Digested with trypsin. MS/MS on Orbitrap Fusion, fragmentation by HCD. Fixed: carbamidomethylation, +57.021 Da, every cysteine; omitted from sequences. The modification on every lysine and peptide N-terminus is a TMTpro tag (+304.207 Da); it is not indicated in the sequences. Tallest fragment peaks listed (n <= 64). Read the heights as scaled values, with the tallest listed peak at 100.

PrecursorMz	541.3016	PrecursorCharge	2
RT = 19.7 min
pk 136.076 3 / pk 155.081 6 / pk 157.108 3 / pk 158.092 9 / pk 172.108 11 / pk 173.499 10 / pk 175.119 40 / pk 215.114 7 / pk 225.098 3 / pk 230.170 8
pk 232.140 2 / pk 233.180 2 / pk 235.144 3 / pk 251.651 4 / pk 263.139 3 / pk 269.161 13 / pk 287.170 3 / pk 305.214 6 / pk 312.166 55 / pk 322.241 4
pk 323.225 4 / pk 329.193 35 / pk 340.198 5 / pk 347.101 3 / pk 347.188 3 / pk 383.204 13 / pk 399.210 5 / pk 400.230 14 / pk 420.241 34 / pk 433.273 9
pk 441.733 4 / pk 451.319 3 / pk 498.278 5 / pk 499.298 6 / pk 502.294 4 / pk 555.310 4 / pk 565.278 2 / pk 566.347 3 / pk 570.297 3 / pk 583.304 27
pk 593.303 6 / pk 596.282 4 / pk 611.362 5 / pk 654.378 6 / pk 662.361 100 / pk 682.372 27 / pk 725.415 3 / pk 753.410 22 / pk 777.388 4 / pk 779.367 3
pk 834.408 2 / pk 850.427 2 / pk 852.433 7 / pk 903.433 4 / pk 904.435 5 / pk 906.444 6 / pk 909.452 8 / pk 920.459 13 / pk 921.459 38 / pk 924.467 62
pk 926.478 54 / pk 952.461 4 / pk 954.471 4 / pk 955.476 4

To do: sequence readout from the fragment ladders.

Precursor neutral mass is 1080.589 Da (m/z 541.3016, charge state 2+).

Series: y; read from: C-terminus; start: water plus a proton (19.018):
y1 175.119: +156.101 = R
y2 232.140: +57.021 = G
y3 329.193: +97.053 = P
y4 400.230: +71.037 = A
y5 499.298: +99.068 = V
y6 662.361: +163.063 = Y
From the last y ion up to MH+: 419.23 = D with the terminal +304.21

The b ions, taken from the N-terminus, build up from a proton (1.007):
b1 420.241: +419.234 = D with the terminal +304.21
b2 583.304: +163.063 = Y
b3 682.372: +99.068 = V
b4 753.410: +71.038 = A
The whole peptide (MH+ - H2O) lies 310.18 above the last b ion, matching an unread stretch

The matching sequence is DYVAPGR, which has a calculated mass of 1080.589 Da.

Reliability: near certain
Fragment assignments:
- y1, 175.119
- y2, 232.140
- y3, 329.193
- y4, 400.230
- y5, 499.298
- y6, 662.361
- b1, 420.241
- b2, 583.304
- b3, 682.372
- b4, 753.410
- y1-H2O, 157.108
- y1-NH3, 158.092
- y2-NH3, 215.114
- y3-NH3, 312.166
- y4-NH3, 383.204
- a2, 555.310
- a3, 654.378
- a4, 725.415
- int. PG, 155.081
- int. YV-CO, 235.144
- int. YV, 263.139
- imm(Y), 136.076
- intact tag, 305.214